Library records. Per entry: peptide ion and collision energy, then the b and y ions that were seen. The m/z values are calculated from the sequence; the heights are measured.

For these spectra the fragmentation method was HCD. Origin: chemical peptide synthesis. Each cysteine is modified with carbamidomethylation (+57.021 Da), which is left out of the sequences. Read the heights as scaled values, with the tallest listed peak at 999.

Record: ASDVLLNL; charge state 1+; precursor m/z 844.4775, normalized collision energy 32
246.145 <270> "y2"
274.103 <739> "b3"
359.229 <80> "y3"
373.172 <999> "b4"
472.313 <40> "y4"
486.256 <839> "b5"
599.340 <210> "b6"
713.383 <60> "b7"

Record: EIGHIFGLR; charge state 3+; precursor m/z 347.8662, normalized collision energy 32
175.119 <599> "y1"
288.203 <110> "y2"
345.224 <669> "y3"
371.722 <160> "y6²⁺"
400.232 <90> "y7²⁺"
492.293 <999> "y4"
605.377 <959> "y5"

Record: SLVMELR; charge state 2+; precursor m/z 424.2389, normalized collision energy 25
175.119 <30> "y1"
201.123 <390> "b2"
288.203 <110> "y2"
300.192 <60> "b3"
324.181 <60> "y5²⁺"
417.246 <130> "y3"
548.286 <589> "y4"
647.354 <999> "y5"

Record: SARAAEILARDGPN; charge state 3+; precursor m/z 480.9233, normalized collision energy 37
133.061 <60> "y1"
159.076 <20> "b2"
230.114 <50> "y2"
287.135 <20> "y3"
293.651 <20> "b6²⁺"
315.178 <50> "b3"
386.215 <30> "b4"
457.252 <110> "b5"
520.304 <20> "b10²⁺"
577.817 <130> "b11²⁺"
586.294 <999> "b6"
606.328 <230> "b12²⁺"
629.300 <370> "y6"
699.378 <280> "b7"
742.384 <200> "y7"
812.462 <30> "b8"
855.468 <20> "y8"

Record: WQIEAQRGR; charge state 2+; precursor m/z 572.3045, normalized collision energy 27
175.119 <380> "y1"
232.140 <240> "y2"
294.172 <360> "y5²⁺"
315.145 <999> "b2"
358.694 <130> "y6²⁺"
415.236 <220> "y7²⁺"
428.229 <220> "b3"
456.738 <350> "b7²⁺"
479.265 <370> "y8²⁺"
485.249 <110> "b8²⁺"
557.272 <440> "b4"
587.337 <440> "y5"
716.380 <290> "y6"
829.464 <430> "y7"
912.469 <140> "b7"
969.490 <150> "b8"

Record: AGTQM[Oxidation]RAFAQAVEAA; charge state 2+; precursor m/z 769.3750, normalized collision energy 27
161.092 <50> "y2"
290.135 <70> "y3"
389.203 <40> "y4"
440.211 <20> "b8²⁺"
460.240 <20> "y5"
475.729 <50> "b9²⁺"
539.759 <470> "b10²⁺"
575.277 <999> "b11²⁺"
588.299 <40> "y6"
624.811 <240> "b12²⁺"
661.309 <30> "b6"
689.333 <260> "b13²⁺"
724.851 <50> "b14²⁺"
732.346 <50> "b7"
879.414 <110> "b8"
950.451 <140> "b9"
1078.510 <150> "b10"
1149.547 <160> "b11"
1248.615 <150> "b12"
1377.658 <20> "b13"

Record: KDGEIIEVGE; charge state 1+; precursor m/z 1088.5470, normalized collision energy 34
148.060 <40> "y1"
205.082 <50> "y2"
244.129 <410> "b2"
301.151 <110> "b3"
304.150 <60> "y3"
430.193 <440> "b4"
543.277 <999> "b5"
656.361 <709> "b6"
785.404 <719> "b7"
884.472 <529> "b8"
941.494 <100> "b9"

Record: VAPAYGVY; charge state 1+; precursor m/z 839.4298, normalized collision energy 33
171.113 <140> "b2"
182.081 <130> "y1"
268.166 <440> "b3"
281.150 <220> "y2"
338.171 <70> "y3"
339.203 <340> "b4"
501.234 <280> "y4"
502.266 <190> "b5"
559.287 <340> "b6"
658.356 <230> "b7"
669.324 <999> "y6"
740.361 <60> "y7"